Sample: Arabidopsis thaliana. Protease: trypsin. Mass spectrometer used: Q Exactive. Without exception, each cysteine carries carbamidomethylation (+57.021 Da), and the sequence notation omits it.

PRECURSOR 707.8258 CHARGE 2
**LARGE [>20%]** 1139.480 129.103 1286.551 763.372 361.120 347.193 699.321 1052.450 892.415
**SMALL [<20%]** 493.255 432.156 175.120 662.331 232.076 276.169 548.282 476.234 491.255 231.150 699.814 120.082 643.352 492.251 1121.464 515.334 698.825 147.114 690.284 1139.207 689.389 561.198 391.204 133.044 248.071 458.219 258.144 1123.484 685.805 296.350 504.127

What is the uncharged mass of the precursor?
Mass (neutral) 1413.637 Da, computed as (m/z − 1.00728) × 2.

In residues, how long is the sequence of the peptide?
The peptide is 13 residues long.

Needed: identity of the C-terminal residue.
R, that is, arginine.

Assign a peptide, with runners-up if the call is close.
KFSCETNGGSTAR, confident, 99%

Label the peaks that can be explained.
120.082 immonium F; 133.044 immonium C(cam); 175.120 y1; 248.071 int SC; 276.169 b2; 491.255 y5; 548.282 y6; 662.331 y7; 698.825 precursor-18^2; 699.321 precursor-17^2; 763.372 y8; 892.415 y9; 1052.450 y10; 1121.464 y11-18; 1139.480 y11; 1286.551 y12

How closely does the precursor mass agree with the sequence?
The error is +4.5 ppm relative to the theoretical m/z of 707.8226.

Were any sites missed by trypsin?
1, C-terminal to K1.

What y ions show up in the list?
y1, y5, y6, y7, y8, y9, y10, y11 and y12.

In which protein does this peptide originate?
Acid beta-fructofuranosidase 3, vacuolar (BFRUCT3, Q43348), residues 491 to 503 (shared; other genes: 5).